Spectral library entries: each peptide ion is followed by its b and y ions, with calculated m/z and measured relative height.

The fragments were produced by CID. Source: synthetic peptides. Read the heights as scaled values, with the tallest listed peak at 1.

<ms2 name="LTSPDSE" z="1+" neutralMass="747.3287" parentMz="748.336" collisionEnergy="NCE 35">
<MZ>235.092 350.119 399.224 447.172 514.251 534.204 601.283 635.252</MZ>
<RelativeIntensity>0.04 0.02 0.01 1.00 0.08 0.67 0.15 0.03</RelativeIntensity>
<annotation>"y2" "y3" "b4" "y4" "b5" "y5" "b6" "y6"</annotation>
</ms2>

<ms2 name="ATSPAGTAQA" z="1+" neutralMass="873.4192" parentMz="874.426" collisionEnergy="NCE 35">
<MZ>390.198 447.220 485.235 586.283 615.310 657.320 702.342 785.379 803.389</MZ>
<RelativeIntensity>0.01 0.07 0.04 0.10 1.00 0.26 0.45 0.43 0.01</RelativeIntensity>
<annotation>"y4" "y5" "b6" "b7" "y7" "b8" "y8" "b9" "y9"</annotation>
</ms2>

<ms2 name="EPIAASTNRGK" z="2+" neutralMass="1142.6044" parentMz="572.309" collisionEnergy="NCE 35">
<MZ>204.134 227.103 288.167 331.683 340.187 360.235 367.201 402.720 411.224 459.262 470.746 474.278 482.261 499.257 507.788 575.326 662.358 670.341 733.395 784.384 804.432 917.516 940.485 997.506 1014.569</MZ>
<RelativeIntensity>0.04 0.03 0.01 0.03 0.05 0.03 0.09 0.44 0.08 0.50 0.05 0.14 0.13 0.07 1.00 0.04 0.97 0.08 0.69 0.24 0.56 0.11 0.06 0.20 0.06</RelativeIntensity>
<annotation>"y2" "b2" "y5 2+" "y6 2+" "b3" "y3" "y7 2+" "y8 2+" "b4" "y9 2+" "b9 2+" "y4" "b5" "b10 2+" "y10 2+" "y5" "y6" "b7" "y7" "b8" "y8" "y9" "b9" "b10" "y10"</annotation>
</ms2>

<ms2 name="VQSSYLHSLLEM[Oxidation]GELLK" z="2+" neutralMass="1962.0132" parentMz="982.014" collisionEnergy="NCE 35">
<MZ>315.166 373.281 402.198 451.722 502.324 508.264 531.299 559.345 564.806 565.262 574.815 629.327 643.345 678.346 699.887 702.845 706.380 731.356 795.877 815.405 824.934 835.423 852.419 868.450 902.437 908.961 932.480 948.507 1015.521 1061.591 1128.605 1148.623 1257.647 1285.682 1398.766 1404.683 1461.704 1561.829 1590.747 1648.861 1703.831 1735.894 1816.915</MZ>
<RelativeIntensity>0.02 0.07 0.02 0.03 0.04 0.01 0.02 0.13 0.02 0.06 0.02 0.04 0.13 0.07 0.05 0.04 0.23 0.03 0.15 0.59 0.05 0.33 0.19 0.68 0.26 0.27 0.12 0.40 0.28 0.25 0.41 0.83 0.40 1.00 0.33 0.16 0.04 0.09 0.10 0.03 0.11 0.09 0.07</RelativeIntensity>
<annotation>"b3" "y3" "b4" "b8 2+" "y4" "b9 2+" "y9 2+" "y5" "b10 2+" "b5" "y10 2+" "b11 2+" "y11 2+" "b6" "y12 2+" "b12 2+" "y6" "b13 2+" "b14 2+" "b7" "y14 2+" "y7" "b15 2+" "y15 2+" "b8" "b16 2+" "y16 2+" "y8" "b9" "y9" "b10" "y10" "b11" "y11" "y12" "b12" "b13" "y13" "b14" "y14" "b15" "y15" "b16"</annotation>
</ms2>

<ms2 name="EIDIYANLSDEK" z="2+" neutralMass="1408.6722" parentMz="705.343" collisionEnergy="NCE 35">
<MZ>243.134 276.155 358.161 391.182 471.245 478.214 526.767 584.280 591.298 634.308 776.378 819.388 932.472 939.442 1019.504 1052.526 1134.531 1167.553 1263.574</MZ>
<RelativeIntensity>0.03 0.08 0.07 0.14 0.10 0.21 0.02 0.04 0.10 0.11 0.48 0.02 0.07 1.00 0.09 0.09 0.15 0.22 0.03</RelativeIntensity>
<annotation>"b2" "y2" "b3" "y3" "b4" "y4" "y9 2+" "y10 2+" "y5" "b5" "y7" "b7" "b8" "y8" "b9" "y9" "b10" "y10" "b11"</annotation>
</ms2>

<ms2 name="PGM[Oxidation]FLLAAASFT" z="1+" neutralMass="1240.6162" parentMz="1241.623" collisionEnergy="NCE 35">
<MZ>449.185 496.240 562.269 675.353 680.361 746.391 817.428 888.465 940.514 975.497 1087.549 1122.565</MZ>
<RelativeIntensity>0.04 0.01 0.10 0.27 0.02 0.38 0.57 1.00 0.03 0.55 0.03 0.48</RelativeIntensity>
<annotation>"b4" "y5" "b5" "b6" "y7" "b7" "b8" "b9" "y9" "b10" "y10" "b11"</annotation>
</ms2>

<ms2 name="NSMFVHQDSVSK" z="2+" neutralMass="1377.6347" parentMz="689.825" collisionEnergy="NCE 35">
<MZ>202.082 234.145 333.213 400.698 420.245 450.233 480.191 523.722 535.272 573.256 579.260 589.287 616.772 632.803 663.331 716.318 800.390 844.377 899.458 959.404 1046.436 1145.504 1177.567 1232.536</MZ>
<RelativeIntensity>0.02 0.09 0.29 0.02 0.19 0.03 0.15 0.13 0.12 0.02 0.08 0.47 0.03 0.13 0.29 0.18 1.00 0.09 0.51 0.17 0.54 0.11 0.08 0.10</RelativeIntensity>
<annotation>"b2" "y2" "y3" "y7 2+" "y4" "y8 2+" "b4" "b9 2+" "y5" "b10 2+" "b5" "y10 2+" "b11 2+" "y11 2+" "y6" "b6" "y7" "b7" "y8" "b8" "b9" "b10" "y10" "b11"</annotation>
</ms2>

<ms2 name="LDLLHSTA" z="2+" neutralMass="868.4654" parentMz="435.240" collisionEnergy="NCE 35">
<MZ>191.103 229.118 278.135 296.676 321.184 342.202 378.698 390.716 415.194 455.286 528.278 592.345 641.362 679.377 756.389 780.425</MZ>
<RelativeIntensity>0.02 0.51 0.03 0.02 0.10 0.15 0.02 0.55 0.20 0.03 0.28 0.10 1.00 0.03 0.25 0.15</RelativeIntensity>
<annotation>"y2" "b2" "y3" "b5 2+" "y6 2+" "b3" "y7 2+" "b7 2+" "y4" "b4" "y5" "b5" "y6" "b6" "y7" "b7"</annotation>
</ms2>

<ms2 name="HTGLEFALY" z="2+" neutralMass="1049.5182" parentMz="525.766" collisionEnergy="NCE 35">
<MZ>182.081 295.165 296.135 366.202 378.687 409.219 435.229 513.271 538.262 685.330 756.367 869.452</MZ>
<RelativeIntensity>0.26 0.12 0.02 0.03 0.22 0.01 0.81 0.05 0.04 0.07 0.40 1.00</RelativeIntensity>
<annotation>"y1" "y2" "b3" "y3" "b7 2+" "b4" "b8 2+" "y4" "b5" "b6" "b7" "b8"</annotation>
</ms2>

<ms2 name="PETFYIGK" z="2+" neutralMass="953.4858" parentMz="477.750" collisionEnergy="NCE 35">
<MZ>147.113 204.134 227.103 317.218 328.150 429.224 627.350 638.282 728.398 751.366 808.388 857.440</MZ>
<RelativeIntensity>0.03 0.13 0.30 0.07 0.09 0.01 0.16 0.08 1.00 0.05 0.03 0.25</RelativeIntensity>
<annotation>"y1" "y2" "b2" "y3" "b3" "y7 2+" "y5" "b5" "y6" "b6" "b7" "y7"</annotation>
</ms2>

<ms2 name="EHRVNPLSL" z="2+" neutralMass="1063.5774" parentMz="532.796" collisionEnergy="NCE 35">
<MZ>219.134 267.109 367.191 423.733 429.271 467.249 468.275 522.278 543.314 636.321 642.382 798.483 846.458 933.490</MZ>
<RelativeIntensity>0.25 0.02 0.19 0.77 0.34 1.00 0.27 0.04 0.02 0.34 0.01 0.08 0.27 0.02</RelativeIntensity>
<annotation>"y2" "b2" "b6 2+" "b7 2+" "y4" "b8 2+" "y8 2+" "b4" "y5" "b5" "y6" "y7" "b7" "b8"</annotation>
</ms2>

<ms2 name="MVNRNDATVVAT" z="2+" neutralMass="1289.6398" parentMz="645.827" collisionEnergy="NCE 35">
<MZ>191.103 290.171 389.239 451.711 473.751 490.287 501.260 530.773 550.779 586.298 615.303 730.330 801.367 902.415 1001.483 1100.552</MZ>
<RelativeIntensity>0.01 0.04 0.02 0.02 0.01 0.03 0.35 0.01 1.00 0.92 0.12 0.02 0.06 0.08 0.39 0.18</RelativeIntensity>
<annotation>"y2" "y3" "y4" "b8 2+" "y9 2+" "y5" "b4" "y10 2+" "b10 2+" "b11 2+" "b5" "b6" "b7" "b8" "b9" "b10"</annotation>
</ms2>

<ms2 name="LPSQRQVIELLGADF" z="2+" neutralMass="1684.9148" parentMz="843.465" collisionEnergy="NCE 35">
<MZ>281.113 405.235 409.172 522.256 526.298 582.336 630.851 635.340 639.382 667.893 694.880 703.412 710.394 738.396 760.925 764.383 786.923 809.463 877.467 922.547 1051.589 1164.674 1260.695 1277.758 1334.779 1405.816 1475.785</MZ>
<RelativeIntensity>0.05 0.02 0.06 0.15 0.44 0.35 0.04 0.11 0.22 0.17 0.05 0.21 0.05 0.02 1.00 0.14 0.07 0.28 0.06 0.43 0.37 0.41 0.03 0.35 0.03 0.02 0.02</RelativeIntensity>
<annotation>"y2" "b7 2+" "y4" "y5" "b9 2+" "b5" "y11 2+" "y6" "b11 2+" "b12 2+" "y12 2+" "b13 2+" "b6" "y13 2+" "b14 2+" "y7" "y14 2+" "b7" "y8" "b8" "b9" "b10" "y11" "b11" "b12" "b13" "y13"</annotation>
</ms2>

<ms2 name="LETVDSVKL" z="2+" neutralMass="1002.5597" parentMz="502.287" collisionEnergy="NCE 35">
<MZ>243.134 260.197 344.182 359.265 381.224 436.740 443.250 446.297 558.277 561.324 645.309 660.393 744.377 761.440 872.472 890.483</MZ>
<RelativeIntensity>0.49 0.11 0.08 0.03 0.02 0.32 0.05 0.37 0.06 0.13 0.02 0.12 0.15 1.00 0.17 0.04</RelativeIntensity>
<annotation>"b2" "y2" "b3" "y3" "y7 2+" "b8 2+" "b4" "y4" "b5" "y5" "b6" "y6" "b7" "y7" "b8" "y8"</annotation>
</ms2>